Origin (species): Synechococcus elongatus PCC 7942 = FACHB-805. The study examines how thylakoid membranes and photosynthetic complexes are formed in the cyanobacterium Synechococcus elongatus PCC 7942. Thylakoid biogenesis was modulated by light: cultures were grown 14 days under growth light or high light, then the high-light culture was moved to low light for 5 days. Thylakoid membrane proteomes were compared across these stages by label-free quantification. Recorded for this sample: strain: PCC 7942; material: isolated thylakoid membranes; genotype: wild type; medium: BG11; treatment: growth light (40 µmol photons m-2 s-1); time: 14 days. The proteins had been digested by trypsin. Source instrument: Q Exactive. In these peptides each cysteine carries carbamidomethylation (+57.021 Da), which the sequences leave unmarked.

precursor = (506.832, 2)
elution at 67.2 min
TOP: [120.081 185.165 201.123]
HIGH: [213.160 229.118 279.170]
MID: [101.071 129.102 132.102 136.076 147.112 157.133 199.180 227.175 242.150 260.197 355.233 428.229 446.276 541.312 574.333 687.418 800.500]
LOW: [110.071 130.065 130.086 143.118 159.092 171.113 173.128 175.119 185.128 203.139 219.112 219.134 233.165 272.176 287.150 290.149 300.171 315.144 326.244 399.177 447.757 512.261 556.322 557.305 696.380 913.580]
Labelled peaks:
m/z 147.112: y1 +K
m/z 260.197: y2 +L
m/z 446.276: y3 +W
m/z 574.333: y4 +Q
m/z 687.418: y5 +L
m/z 800.500: y6 +I
m/z 913.580: y7 +L
m/z 213.160: b2 +VL
m/z 326.244: b3 +I
m/z 129.102: y1-H2O
m/z 130.086: y1-NH3
m/z 556.322: y4-H2O
m/z 557.305: y4-NH3
m/z 185.165: a2
m/z 355.233: internal ILQ
m/z 428.229: internal LQW
m/z 541.312: internal ILQW
m/z 101.071: Q immonium
m/z 159.092: W immonium
Match: VLILQWLK (prob. 0.99)
Mods: none
Intensity explained: 37%
Neutral mass: 1011.649 Da
Order taken from the database: none